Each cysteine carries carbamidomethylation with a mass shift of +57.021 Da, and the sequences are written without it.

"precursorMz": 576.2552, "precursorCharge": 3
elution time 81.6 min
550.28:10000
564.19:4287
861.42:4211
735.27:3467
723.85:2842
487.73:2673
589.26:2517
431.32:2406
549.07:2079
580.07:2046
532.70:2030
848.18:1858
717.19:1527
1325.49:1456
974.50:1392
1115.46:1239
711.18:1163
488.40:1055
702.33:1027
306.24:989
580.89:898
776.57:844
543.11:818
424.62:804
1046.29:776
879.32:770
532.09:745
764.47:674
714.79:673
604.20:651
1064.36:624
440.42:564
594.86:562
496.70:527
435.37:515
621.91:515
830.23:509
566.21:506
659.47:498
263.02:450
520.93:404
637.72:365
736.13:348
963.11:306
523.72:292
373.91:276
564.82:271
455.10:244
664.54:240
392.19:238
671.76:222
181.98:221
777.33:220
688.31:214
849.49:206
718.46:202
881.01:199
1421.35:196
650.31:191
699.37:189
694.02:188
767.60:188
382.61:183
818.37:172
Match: DM(+15.99)EETILDTLDEMR
Certainty: 99%
PTMs: oxidation on M2; Elemental formula: C69H115N17O30S2; Monoisotopic mass: 1725.7437 Da; Share of listed intensity explained: 59%; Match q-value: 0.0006; Taxon: Nephila pilipes; Measured neutral mass: 1725.744 Da
Annotation:
ion	m/z
y4	550.28
b6	735.27
y12-H2O^2	723.85
y8-H2O^2	487.73
b10^2	589.26
y7-H2O^2	431.32
b9^2	532.70
b7	848.18
b6-H2O	717.19
y8-H2O	974.50
b12^2	711.18
b12-H2O^2	702.33
y2	306.24
b7^2	424.62
y7	879.32
y6	764.47
b9	1064.36
y7^2	440.42
y10-H2O^2	594.86
y8^2	496.70
y3	435.37
y11-H2O^2	659.47
b2	263.02
b6+i	736.13
b9-H2O^2	523.72
b3	392.19

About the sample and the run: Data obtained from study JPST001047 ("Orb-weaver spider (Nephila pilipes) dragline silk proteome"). Sampled organism(s): Nephila pilipes. The sample: material: dragline silk. Proteolysis was carried out with trypsin. Data were collected on LTQ Orbitrap. Fragment m/z values are accurate only to about 0.5.